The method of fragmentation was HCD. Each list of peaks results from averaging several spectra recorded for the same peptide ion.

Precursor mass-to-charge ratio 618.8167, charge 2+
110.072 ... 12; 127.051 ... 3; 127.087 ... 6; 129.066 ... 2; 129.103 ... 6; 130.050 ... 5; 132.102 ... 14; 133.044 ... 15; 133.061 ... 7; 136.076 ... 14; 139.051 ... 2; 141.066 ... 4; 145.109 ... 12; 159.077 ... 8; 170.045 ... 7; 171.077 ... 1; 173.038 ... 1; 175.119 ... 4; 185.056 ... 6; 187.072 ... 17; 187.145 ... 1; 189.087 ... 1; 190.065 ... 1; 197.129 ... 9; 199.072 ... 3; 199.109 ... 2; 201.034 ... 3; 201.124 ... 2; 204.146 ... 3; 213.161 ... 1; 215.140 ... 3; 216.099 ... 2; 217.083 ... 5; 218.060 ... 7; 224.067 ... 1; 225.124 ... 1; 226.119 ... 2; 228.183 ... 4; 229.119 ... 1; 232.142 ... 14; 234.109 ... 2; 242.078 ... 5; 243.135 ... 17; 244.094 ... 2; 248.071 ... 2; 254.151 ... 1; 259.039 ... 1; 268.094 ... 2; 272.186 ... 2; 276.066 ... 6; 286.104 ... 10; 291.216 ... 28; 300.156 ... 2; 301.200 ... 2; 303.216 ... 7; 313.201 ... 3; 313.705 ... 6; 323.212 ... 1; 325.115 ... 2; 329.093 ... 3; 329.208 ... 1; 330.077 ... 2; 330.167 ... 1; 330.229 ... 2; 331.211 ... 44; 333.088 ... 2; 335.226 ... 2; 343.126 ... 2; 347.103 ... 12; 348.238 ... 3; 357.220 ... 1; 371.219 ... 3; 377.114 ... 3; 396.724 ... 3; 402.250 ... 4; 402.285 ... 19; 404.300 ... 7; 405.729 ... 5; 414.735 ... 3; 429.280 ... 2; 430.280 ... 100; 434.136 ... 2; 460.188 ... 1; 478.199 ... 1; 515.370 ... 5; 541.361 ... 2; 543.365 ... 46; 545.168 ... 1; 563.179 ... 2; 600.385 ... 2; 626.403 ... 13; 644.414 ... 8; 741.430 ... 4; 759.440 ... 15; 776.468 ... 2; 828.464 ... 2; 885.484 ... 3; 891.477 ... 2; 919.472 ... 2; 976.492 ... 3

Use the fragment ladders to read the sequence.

Since the precursor at m/z 618.8167 has charge 2+, its neutral mass is 1235.619 Da.

The b series is read from the N-terminus and starts from a proton (1.007):
b1 232.142: +231.135 = S with the terminal +144.10
b2 331.211: +99.069 = V
b3 430.280: +99.069 = V
b4 543.365: +113.085 = L/I
b5 644.414: +101.049 = T
b6 759.440: +115.026 = D
b 919.472: +160.032 = possibly C + G
b 976.492: +57.020 = G
Final b -> MH+ less water: 242.12 = possibly E + L/I

From these steps alone: [iTRAQ4plex]-SVVLTD{160.032}G{242.12}. Read L as L or I.

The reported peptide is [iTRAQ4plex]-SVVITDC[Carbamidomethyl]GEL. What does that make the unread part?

160.032 = C[Carbamidomethyl] (calculated 160.031)
242.12 = EL (calculated 242.127)
Its calculated mass is 1235.619 Da, and the precursor gives 1235.619.

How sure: 99%
What each peak is:
- y1, 132.102
- C(cam) immonium, 133.044
- cleaved tag, 145.109
- int GE-CO, 159.077
- int GE, 187.072
- int IT-CO, 187.145
- int TD-CO, 189.087
- int C[Carbamidomethyl]G-CO, 190.065
- int IT-H2O, 197.129
- int TD-H2O, 199.072
- a1, 204.146
- int VI, 213.161
- int IT, 215.140
- int TD, 217.083
- int C[Carbamidomethyl]G, 218.060
- b1, 232.142
- y2-H2O, 243.135
- int DC[Carbamidomethyl]-CO, 248.071
- int DC[Carbamidomethyl], 276.066
- y3-H2O, 300.156
- a2, 303.216
- b2-H2O, 313.201
- int C[Carbamidomethyl]GE-H2O, 329.093
- int ITD, 330.167
- b2, 331.211
- int DC[Carbamidomethyl]G, 333.088
- int C[Carbamidomethyl]GE, 347.103
- int TDC[Carbamidomethyl], 377.114
- a3, 402.285
- b3, 430.280
- int TDC[Carbamidomethyl]G, 434.136
- y4-H2O, 460.188
- y4, 478.199
- a4, 515.370
- b4, 543.365
- b5-H2O, 626.403
- b5, 644.414
- b6-H2O, 741.430
- b6, 759.440
- a7, 891.477
- b7, 919.472
- b8, 976.492